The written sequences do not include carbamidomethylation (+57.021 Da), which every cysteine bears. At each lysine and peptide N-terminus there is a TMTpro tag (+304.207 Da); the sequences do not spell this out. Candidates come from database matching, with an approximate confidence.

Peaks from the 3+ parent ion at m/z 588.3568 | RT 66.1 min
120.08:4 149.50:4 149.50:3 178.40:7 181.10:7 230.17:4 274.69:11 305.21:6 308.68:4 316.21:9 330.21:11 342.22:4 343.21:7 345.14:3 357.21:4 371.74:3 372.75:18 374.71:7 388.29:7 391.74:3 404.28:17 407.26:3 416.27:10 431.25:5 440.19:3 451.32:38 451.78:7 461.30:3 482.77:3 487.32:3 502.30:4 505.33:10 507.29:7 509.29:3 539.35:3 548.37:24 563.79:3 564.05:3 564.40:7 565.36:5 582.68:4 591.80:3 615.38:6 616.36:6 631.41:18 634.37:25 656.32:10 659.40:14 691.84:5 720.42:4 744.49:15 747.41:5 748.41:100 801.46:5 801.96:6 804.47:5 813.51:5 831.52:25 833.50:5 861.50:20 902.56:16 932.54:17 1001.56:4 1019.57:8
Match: VTENLASLT(-h2o)PK
How sure: fairly high
Mods: dehydration on T9; Molecular formula: C67[13C]14H137N15[15N]4O23; Monoisotopic mass: 1762.0486 Da; Share of listed intensity explained: 71%; From protein: Splicing factor ESS-2 homolog (ESS2, Q96DF8); Residues the ladder does not order: none
Peaks accounted for:
- y1 +K, 451.32
- y2 +P, 548.37
- y2++, 274.69
- y3 +T(-h2o), 631.41
- y3++, 316.21
- y4 +L, 744.49
- y4++, 372.75
- y5 +S, 831.52
- y5++, 416.27
- y6 +A, 902.56
- y6++, 451.78
- b1 +V, 404.28
- b2 +T, 505.33
- b3 +E, 634.37
- b4 +N, 748.41
- b5 +L, 861.50
- b6 +A, 932.54
- b7 +S, 1019.57
- y5-H2O, 813.51
- y5-H2O++, 407.26
- b2-H2O, 487.32
- b3-H2O, 616.36
- b7-H2O, 1001.56
- a4, 720.42
- a5, 833.50
- precursor-NH3+++, 582.68
- internal-T(-h2o)P, 181.10
- internal-TEN, 345.14
- intact tag, 305.21

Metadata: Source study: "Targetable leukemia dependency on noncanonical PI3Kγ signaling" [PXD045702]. This sample is of Homo sapiens origin. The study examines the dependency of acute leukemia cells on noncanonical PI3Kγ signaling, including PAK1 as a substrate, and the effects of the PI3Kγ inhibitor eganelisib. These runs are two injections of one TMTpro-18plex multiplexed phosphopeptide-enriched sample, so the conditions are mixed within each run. The sample: extract: phosphopeptide enrichment (Fe-NTA). Digestion enzyme: trypsin. Acquisition: HCD on Orbitrap Fusion Lumos.